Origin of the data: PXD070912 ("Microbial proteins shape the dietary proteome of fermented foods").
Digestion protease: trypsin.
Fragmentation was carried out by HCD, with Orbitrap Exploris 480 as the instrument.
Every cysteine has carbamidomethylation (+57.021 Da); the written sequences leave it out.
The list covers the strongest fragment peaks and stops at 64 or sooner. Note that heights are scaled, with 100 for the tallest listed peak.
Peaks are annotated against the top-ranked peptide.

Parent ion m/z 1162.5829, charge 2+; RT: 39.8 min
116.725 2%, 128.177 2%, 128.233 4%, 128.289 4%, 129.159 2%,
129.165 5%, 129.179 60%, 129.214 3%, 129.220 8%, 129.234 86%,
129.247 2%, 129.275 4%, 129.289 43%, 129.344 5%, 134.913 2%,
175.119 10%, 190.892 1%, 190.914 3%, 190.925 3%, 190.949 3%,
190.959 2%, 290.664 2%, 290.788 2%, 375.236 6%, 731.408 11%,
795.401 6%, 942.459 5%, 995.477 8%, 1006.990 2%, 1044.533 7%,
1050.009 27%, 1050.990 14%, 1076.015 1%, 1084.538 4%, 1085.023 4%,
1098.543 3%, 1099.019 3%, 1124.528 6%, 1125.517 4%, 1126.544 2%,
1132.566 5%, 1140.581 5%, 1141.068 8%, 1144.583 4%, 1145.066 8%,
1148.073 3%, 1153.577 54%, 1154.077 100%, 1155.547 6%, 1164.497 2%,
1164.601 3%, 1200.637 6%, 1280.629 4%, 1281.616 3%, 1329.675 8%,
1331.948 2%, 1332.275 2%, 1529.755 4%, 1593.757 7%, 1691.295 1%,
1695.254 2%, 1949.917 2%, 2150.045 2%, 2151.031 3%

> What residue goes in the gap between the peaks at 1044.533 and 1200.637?
The difference is 156.104, which corresponds to arginine (R), residue mass 156.101.

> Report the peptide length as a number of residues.
Peptide length = 21 residues.

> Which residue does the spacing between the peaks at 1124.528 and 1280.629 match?
The interval measures 156.101 and matches arginine (R), residue mass 156.101.

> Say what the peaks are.
y1 = 175.119, y3 = 375.236, y7 = 731.408, b7 = 795.401, y17^2 = 942.459, b9 = 995.477, y10 = 1044.533, y19^2 = 1050.009, y20^2 = 1098.543, b10 = 1124.528, parent-18^2 = 1153.577, parent-17^2 = 1154.077, y11 = 1200.637, b11 = 1280.629, y12 = 1329.675, y14 = 1529.755, b14 = 1593.757, b18 = 1949.917, b20 = 2150.045

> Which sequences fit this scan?
KPSQPQEAEERPSEGIGETVR
Estimated confidence: very high

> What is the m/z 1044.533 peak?
At m/z 1044.533 the ion is y10, which denotes the last 10 residues (PSEGIGETVR), charge 1+.

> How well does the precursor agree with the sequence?
Using the theoretical m/z of 1162.5775, one obtains an error of +4.7 ppm.